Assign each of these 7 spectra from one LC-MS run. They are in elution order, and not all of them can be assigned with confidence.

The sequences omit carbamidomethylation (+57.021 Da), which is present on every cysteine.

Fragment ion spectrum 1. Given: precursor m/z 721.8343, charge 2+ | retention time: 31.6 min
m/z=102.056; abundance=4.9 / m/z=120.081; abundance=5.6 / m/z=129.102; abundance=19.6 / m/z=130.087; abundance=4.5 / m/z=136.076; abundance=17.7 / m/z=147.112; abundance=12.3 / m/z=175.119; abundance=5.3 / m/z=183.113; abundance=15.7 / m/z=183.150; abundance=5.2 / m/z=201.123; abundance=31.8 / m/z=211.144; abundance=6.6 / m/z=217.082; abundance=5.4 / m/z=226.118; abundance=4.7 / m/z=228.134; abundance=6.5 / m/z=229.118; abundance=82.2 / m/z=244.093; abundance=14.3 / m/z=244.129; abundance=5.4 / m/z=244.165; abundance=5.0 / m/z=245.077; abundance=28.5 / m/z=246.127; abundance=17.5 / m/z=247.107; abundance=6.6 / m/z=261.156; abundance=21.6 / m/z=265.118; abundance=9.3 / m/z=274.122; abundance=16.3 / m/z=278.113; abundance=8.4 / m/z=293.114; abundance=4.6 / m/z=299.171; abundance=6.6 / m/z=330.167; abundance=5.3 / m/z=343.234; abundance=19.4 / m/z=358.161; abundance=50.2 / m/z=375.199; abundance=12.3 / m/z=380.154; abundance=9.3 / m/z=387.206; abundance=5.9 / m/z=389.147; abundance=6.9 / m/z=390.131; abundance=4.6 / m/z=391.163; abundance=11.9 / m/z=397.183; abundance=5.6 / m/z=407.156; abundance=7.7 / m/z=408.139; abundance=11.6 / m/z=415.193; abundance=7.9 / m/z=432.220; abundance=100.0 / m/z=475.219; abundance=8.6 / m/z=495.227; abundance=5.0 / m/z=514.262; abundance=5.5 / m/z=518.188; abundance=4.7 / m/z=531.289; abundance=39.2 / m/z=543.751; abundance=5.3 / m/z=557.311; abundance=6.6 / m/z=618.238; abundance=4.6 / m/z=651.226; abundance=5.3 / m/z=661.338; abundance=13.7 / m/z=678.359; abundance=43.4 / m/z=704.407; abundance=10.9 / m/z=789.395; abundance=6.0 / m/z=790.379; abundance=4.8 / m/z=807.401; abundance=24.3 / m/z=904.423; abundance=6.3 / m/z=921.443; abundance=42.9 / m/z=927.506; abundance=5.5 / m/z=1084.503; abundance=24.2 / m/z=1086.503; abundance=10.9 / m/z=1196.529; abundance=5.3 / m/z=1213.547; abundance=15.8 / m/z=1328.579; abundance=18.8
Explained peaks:
102.056	imm E
120.081	imm F
129.102	y1-H2O
130.087	y1-NH3
136.076	imm Y
147.112	y1
201.123	a2
217.082	int DE-CO
229.118	b2
244.093	int NE
244.129	y2-NH3
245.077	int DE
261.156	y2
265.118	int EY-CO
278.113	int YN
293.114	int EY
330.167	a3
358.161	b3
375.199	y3
389.147	int EYN-H2O
390.131	int DEY-H2O
391.163	int NEF
407.156	int EYN
408.139	int DEY
415.193	y4-NH3
432.220	y4
514.262	y5-NH3
531.289	y5
618.238	b5-NH3
678.359	y6
789.395	y7-H2O
790.379	y7-NH3
807.401	y7
904.423	y8-NH3
921.443	y8
1084.503	y9
1196.529	y10-NH3
1213.547	y10
1328.579	y11
First choice: IDEYNEFVGNNK selected as M+1 (almost certain)
Explained intensity: 78%
Backbone bonds with an ion: 11 of 11
Precursor neutral mass: 1441.654 Da (M+1 peak)
Stretches of unproven order: none

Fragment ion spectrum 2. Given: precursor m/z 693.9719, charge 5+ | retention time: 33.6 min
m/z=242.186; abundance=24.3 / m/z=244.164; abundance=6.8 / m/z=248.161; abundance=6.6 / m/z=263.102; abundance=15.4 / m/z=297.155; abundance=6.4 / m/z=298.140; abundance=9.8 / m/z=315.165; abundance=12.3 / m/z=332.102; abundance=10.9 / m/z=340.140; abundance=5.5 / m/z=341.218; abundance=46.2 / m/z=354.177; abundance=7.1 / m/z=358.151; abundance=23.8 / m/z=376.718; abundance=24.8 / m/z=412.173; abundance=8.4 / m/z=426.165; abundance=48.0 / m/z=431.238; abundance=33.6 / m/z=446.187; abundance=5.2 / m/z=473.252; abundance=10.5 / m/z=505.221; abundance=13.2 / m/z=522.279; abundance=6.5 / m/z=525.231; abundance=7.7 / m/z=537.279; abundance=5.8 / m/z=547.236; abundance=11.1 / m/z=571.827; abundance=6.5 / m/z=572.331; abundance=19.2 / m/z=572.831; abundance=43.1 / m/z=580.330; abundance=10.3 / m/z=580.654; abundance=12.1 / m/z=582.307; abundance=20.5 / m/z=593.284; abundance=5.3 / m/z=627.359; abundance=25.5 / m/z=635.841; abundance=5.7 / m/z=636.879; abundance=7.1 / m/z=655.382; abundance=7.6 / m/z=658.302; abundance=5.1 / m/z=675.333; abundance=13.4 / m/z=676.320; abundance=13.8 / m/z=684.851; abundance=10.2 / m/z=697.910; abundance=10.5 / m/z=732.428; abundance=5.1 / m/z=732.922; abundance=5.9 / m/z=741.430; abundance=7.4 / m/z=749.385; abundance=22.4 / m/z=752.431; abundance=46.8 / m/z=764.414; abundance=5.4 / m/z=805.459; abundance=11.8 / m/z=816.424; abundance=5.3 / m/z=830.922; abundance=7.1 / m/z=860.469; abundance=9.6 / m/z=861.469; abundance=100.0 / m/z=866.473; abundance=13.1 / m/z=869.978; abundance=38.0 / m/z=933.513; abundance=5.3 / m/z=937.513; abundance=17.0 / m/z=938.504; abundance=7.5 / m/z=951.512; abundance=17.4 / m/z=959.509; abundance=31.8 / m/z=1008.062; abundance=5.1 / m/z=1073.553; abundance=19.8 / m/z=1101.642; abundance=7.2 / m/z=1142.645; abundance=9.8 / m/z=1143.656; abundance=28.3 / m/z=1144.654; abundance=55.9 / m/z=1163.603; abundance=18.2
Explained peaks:
242.186	b2
244.164	y2
297.155	int VSQ-H2O
298.140	int PAE
315.165	int VSQ
341.218	y3
376.718	y7²⁺
431.238	int PHVP
582.307	y11²⁺
627.359	int PHVPPV
655.382	y6
697.910	b13²⁺
732.428	b14-H2O²⁺
732.922	b14-NH3²⁺
741.430	b14²⁺
752.431	y7
805.459	b15²⁺
861.469	b16-NH3²⁺
866.473	y8
869.978	b16²⁺
937.513	y9
951.512	b17²⁺
1008.062	b18²⁺
1101.642	b10
1163.603	y11
First choice: LKPAETKPHVPPVSQEYLATNPEANPSVQPPK selected as M+2 (highly likely)
Explained intensity: 49%
Backbone bonds with an ion: 15 of 31
Precursor neutral mass: 3464.823 Da (M+2 peak)
Stretches of unproven order: L1-K2, P3-V10, P11-V13, A19-N21, P22-E23, S27-Q29, P31-K32

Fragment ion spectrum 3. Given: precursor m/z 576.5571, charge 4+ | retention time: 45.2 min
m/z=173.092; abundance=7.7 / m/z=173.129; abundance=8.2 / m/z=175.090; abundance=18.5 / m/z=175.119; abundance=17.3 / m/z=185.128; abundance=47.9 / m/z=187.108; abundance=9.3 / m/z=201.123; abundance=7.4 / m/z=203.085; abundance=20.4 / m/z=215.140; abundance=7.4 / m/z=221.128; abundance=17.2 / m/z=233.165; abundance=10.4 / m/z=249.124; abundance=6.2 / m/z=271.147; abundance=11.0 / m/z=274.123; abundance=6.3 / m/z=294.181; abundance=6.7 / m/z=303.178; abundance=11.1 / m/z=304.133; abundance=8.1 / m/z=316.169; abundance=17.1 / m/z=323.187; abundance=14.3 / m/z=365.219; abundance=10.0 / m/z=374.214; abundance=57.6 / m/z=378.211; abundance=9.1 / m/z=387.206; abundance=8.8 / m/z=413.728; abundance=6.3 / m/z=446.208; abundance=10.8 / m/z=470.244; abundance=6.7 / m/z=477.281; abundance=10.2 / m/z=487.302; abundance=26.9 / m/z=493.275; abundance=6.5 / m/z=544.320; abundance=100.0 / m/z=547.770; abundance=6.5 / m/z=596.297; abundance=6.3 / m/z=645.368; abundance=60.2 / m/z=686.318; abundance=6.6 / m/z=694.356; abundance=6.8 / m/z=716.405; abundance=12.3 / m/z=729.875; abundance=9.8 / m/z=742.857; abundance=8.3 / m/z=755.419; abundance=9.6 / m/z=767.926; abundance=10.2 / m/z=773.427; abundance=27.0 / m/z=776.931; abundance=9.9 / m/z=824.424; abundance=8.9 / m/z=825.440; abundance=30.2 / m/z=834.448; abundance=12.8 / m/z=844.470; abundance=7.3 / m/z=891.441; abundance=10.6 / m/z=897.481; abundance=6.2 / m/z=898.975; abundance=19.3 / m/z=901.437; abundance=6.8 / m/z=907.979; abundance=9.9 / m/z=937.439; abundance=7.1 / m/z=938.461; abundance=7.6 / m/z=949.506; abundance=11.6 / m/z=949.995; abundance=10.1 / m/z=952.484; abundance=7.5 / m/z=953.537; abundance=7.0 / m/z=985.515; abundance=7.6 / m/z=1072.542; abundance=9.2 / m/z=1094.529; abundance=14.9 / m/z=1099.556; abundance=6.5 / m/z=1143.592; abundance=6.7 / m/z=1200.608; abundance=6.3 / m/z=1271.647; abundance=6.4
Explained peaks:
173.092	int AT
175.090	int AM-CO
175.119	y1
185.128	b2
203.085	int AM
221.128	int TF-CO
249.124	int TF
274.123	int AMA
294.181	int PPV
303.178	y2
304.133	int MAT
316.169	b3
323.187	y6²⁺
365.219	int PPVA
374.214	y3
378.211	y8-H2O²⁺
387.206	b4
413.728	y9-H2O²⁺
470.244	b5-H2O
487.302	y4
493.275	int PPVAAG
544.320	y5
547.770	b10²⁺
596.297	b11²⁺
645.368	y6
694.356	b13²⁺
716.405	y7
729.875	b14²⁺
755.419	y8-H2O
767.926	y16-H2O²⁺
773.427	y8
776.931	y16²⁺
825.440	y17-H2O²⁺
834.448	y17²⁺
844.470	y9
898.975	y18-H2O²⁺
907.979	y18²⁺
949.506	y19-H2O²⁺
949.995	y19-NH3²⁺
985.515	y20-NH3²⁺
1094.529	b10
First choice: IAMATFDSTRPPVAAGATGLAQR selected as M+1 (almost certain)
Explained intensity: 79%
Backbone bonds with an ion: 18 of 22
Precursor neutral mass: 2302.199 Da (M+1 peak)
Stretches of unproven order: I1-A2, S8-R10, P12-V13

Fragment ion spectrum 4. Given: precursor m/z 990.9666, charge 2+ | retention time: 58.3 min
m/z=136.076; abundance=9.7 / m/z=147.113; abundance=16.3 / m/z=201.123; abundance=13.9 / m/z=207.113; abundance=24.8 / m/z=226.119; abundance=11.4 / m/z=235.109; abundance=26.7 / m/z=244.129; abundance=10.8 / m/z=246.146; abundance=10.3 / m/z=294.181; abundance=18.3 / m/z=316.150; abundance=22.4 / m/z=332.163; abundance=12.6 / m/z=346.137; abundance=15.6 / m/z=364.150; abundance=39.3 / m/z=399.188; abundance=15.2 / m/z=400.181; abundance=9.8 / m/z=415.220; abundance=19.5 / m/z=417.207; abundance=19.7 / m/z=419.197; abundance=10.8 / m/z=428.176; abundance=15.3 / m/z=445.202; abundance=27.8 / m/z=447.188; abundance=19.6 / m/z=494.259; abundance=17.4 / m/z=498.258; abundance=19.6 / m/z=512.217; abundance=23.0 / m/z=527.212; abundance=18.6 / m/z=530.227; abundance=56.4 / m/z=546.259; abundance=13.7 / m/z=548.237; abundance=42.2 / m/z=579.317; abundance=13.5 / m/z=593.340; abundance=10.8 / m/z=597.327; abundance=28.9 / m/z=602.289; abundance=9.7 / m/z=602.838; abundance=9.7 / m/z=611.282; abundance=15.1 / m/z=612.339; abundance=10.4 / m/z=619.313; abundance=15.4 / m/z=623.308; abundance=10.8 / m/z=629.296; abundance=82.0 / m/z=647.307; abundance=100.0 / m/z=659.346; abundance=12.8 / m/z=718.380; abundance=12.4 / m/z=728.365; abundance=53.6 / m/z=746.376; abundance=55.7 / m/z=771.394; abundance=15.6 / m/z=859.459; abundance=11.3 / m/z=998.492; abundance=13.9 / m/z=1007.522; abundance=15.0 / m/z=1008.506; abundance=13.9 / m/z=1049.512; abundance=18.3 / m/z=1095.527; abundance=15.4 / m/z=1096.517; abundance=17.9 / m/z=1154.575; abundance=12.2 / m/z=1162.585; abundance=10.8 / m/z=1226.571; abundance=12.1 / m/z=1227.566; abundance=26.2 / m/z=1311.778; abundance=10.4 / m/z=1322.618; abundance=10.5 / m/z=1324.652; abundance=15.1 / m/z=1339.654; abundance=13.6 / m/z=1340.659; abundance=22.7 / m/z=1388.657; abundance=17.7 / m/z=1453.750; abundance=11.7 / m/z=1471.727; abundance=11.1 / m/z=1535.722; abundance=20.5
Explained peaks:
147.113	y1
294.181	y2
346.137	b4
417.207	a5
428.176	b5-NH3
445.202	b5
494.259	y4
593.340	y5
1007.522	y9
1154.575	y10
1324.652	y12-CH4SO
1388.657	y12
1471.727	y13-CH4SO
1535.722	y13
First choice: SGSNVFSM[Oxidation]FSQAQVAEFK selected as M+1 (highly likely)
Explained intensity: 18%
Backbone bonds with an ion: 9 of 17
Precursor neutral mass: 1979.919 Da (M+1 peak)
Stretches of unproven order: S1-N4, S7-M8, S10-Q13, A15-E16

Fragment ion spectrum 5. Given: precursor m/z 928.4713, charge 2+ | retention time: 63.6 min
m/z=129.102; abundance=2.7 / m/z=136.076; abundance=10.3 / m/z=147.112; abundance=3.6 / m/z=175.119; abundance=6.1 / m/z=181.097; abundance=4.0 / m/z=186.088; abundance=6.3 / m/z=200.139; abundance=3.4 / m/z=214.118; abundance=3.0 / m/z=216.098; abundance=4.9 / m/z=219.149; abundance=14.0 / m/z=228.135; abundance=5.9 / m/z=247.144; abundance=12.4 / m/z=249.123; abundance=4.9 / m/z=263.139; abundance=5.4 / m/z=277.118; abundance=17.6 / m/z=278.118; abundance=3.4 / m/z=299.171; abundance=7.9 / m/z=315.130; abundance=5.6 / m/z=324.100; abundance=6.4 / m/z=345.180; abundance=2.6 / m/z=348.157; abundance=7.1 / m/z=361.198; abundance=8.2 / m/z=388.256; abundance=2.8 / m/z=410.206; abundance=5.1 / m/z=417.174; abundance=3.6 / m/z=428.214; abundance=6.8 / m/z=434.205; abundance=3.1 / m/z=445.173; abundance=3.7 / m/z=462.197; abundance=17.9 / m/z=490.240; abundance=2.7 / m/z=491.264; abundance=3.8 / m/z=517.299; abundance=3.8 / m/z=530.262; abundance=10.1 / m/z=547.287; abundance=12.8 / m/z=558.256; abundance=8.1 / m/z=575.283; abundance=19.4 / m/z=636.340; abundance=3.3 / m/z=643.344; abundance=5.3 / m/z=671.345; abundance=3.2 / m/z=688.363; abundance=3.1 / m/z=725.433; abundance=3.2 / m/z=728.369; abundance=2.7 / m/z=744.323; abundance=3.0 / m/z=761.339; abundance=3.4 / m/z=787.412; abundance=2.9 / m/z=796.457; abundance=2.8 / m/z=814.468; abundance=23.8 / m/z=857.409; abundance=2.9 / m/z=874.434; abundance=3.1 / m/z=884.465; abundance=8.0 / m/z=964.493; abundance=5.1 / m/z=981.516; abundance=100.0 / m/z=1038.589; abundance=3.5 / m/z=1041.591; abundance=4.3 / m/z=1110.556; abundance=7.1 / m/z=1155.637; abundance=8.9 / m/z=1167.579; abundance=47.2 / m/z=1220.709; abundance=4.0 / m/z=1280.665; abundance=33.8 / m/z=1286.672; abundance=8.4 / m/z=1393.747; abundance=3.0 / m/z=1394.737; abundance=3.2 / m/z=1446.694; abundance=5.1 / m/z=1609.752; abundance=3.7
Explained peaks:
175.119	y1
186.088	int AN
200.139	int NI-CO
228.135	int NI
249.123	a2
277.118	b2
299.171	int ANI
315.130	int EAN
348.157	b3
361.198	y2
428.214	int EANI
434.205	a4
445.173	b4-NH3
462.197	b4
490.240	y3
491.264	y8²⁺
547.287	a5
558.256	b5-NH3
575.283	b5
671.345	b6-NH3
688.363	b6
728.369	b7-NH3
787.412	y6
857.409	b8-NH3
874.434	b8
884.465	y7
964.493	y8-NH3
981.516	y8
1110.556	y9
1167.579	y10
1280.665	y11
1393.747	y12
First choice: FEANIIGEPPPTVEWR selected as M+1 (almost certain)
Explained intensity: 67%
Backbone bonds with an ion: 12 of 15
Precursor neutral mass: 1854.928 Da (M+1 peak)
Stretches of unproven order: F1-E2, P11-V13

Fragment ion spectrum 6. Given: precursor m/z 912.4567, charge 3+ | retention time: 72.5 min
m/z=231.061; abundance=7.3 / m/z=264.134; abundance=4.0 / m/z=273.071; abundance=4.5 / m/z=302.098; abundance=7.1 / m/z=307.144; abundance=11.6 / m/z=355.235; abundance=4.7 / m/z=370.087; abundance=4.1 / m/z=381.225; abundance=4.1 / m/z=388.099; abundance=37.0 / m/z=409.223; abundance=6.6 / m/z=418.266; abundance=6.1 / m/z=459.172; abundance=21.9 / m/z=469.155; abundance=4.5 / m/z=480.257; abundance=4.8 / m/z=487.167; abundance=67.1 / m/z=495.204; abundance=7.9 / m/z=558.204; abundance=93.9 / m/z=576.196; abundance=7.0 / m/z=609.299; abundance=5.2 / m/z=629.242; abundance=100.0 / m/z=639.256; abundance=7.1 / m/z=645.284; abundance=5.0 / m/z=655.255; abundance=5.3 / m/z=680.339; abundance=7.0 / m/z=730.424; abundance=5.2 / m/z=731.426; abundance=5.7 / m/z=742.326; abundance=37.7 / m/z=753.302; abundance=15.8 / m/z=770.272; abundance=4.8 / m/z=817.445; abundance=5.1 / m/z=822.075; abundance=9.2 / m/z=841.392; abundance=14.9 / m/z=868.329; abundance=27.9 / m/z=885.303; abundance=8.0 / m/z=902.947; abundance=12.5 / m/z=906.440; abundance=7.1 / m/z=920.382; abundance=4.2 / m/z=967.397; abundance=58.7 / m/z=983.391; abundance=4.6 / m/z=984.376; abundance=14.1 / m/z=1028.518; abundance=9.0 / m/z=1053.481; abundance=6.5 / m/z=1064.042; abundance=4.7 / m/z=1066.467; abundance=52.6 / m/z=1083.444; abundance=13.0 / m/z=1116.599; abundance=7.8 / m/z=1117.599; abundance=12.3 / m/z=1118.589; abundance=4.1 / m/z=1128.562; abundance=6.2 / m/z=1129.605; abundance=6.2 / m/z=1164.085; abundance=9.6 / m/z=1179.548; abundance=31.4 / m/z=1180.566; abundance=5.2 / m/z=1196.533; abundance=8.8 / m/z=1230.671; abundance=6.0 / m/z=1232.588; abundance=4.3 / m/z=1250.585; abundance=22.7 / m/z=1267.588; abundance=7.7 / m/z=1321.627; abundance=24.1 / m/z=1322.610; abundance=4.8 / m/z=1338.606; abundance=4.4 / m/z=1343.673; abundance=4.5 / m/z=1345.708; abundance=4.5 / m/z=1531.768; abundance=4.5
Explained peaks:
381.225	a4
409.223	b4
418.266	y4
480.257	b5
609.299	b6
645.284	b12²⁺
680.339	b7
822.075	y22³⁺
906.440	b9
1028.518	y18²⁺
1053.481	b10
1064.042	y19²⁺
1128.562	y20²⁺
1164.085	y21²⁺
1232.588	y22²⁺
First choice: ASIHAEAPEFVDMSVEQEILVTGIK plus a sodium ion in place of a proton (+21.982 Da), site not determined (about even)
Precursor neutral mass: 2734.348 Da

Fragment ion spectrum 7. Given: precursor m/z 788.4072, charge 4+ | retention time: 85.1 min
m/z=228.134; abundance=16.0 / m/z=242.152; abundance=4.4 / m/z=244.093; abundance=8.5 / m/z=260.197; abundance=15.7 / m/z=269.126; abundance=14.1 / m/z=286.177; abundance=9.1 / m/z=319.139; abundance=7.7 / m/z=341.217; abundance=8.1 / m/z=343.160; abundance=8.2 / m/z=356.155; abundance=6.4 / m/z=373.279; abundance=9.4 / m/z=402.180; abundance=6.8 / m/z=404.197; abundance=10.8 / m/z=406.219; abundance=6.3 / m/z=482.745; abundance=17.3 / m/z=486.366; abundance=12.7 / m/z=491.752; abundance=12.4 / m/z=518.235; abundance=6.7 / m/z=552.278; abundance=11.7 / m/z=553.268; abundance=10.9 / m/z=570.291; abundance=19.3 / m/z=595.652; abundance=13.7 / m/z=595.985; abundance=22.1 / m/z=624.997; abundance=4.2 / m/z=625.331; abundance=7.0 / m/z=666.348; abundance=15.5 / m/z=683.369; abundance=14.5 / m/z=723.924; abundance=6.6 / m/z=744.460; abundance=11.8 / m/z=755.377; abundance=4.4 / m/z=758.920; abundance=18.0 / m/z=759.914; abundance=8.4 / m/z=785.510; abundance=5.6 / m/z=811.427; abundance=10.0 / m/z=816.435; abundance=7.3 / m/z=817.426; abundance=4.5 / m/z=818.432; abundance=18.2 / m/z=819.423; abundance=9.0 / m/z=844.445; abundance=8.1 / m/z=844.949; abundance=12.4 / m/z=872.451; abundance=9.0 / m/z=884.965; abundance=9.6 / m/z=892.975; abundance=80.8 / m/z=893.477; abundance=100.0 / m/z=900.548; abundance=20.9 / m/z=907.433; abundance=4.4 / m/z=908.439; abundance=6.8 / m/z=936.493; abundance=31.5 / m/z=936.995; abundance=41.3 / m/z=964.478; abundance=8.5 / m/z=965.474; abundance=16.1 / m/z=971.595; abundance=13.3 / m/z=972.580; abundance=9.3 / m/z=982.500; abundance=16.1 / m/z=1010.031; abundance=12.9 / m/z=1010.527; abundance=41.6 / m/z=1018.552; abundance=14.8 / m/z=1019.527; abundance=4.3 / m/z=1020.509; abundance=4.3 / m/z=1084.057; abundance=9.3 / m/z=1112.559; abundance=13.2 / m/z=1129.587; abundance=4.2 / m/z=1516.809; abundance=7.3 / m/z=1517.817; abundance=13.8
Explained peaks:
228.134	b2
242.152	int QI
244.093	int DQ
260.197	y2
269.126	int PGN
319.139	int NGF
343.160	int VDQ
356.155	int SPGN
373.279	y3
486.366	y4
552.278	b5-H2O
553.268	b5-NH3
570.291	b5
595.652	y16³⁺
595.985	y16³⁺+i
666.348	b6-NH3
683.369	b6
758.920	y13²⁺
785.510	y7
811.427	b7
844.445	y15²⁺
844.949	y15²⁺+i
892.975	y16²⁺
893.477	y16²⁺+i
900.548	y8
908.439	b8-NH3
936.493	y17²⁺
936.995	y17²⁺+i
964.478	b9-H2O
965.474	b9-NH3
982.500	b9
1010.031	y18²⁺
1010.527	y18²⁺+i
1112.559	b10-NH3
1516.809	y13
1517.817	y13+i
First choice: QVVDQIQNGFFSPGNPDEFKDLADILLK selected as M+3 (more likely than not); or QVVDQIQNGFFSPGN[Deamidated]PDEFKDLADILLK selected as M+2 (less likely)
The 1 Da shift has two readings: isotope or deamidation.
Precursor neutral mass: 3149.600 Da (M+3 peak)

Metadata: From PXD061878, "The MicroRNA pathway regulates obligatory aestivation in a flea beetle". Sampled organism(s): Psylliodes chrysocephalus. Digestion was done with trypsin. Tandem mass spectra were obtained on Q Exactive by means of HCD fragmentation.